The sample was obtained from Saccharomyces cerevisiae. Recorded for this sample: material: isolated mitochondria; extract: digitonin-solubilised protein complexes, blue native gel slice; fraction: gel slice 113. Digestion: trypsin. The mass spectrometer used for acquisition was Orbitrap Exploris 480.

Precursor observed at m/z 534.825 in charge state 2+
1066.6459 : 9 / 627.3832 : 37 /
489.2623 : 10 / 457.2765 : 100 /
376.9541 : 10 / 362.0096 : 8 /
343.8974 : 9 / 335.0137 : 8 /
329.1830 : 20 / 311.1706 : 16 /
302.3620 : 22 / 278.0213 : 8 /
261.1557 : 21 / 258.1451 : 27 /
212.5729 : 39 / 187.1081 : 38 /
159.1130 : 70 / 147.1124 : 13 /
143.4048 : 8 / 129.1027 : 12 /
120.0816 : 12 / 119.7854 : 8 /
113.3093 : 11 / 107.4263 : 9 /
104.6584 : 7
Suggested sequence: SVAAIGIPVNK, probability 99%
Chemical formula: C48H85N13O14 | Monoisotopic mass: 1067.6339 Da | Bonds covered: 7 of 10 | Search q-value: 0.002 | Protein's organism: Saccharomyces cerevisiae
Explained peaks: {"y1": 147.1124, "y2": 261.1557, "y4": 457.2765, "y6": 627.3832, "b2": 187.1081, "b3": 258.1451, "b4": 329.1830, "y1-H2O": 129.1027, "b4-H2O": 311.1706, "a2": 159.1130}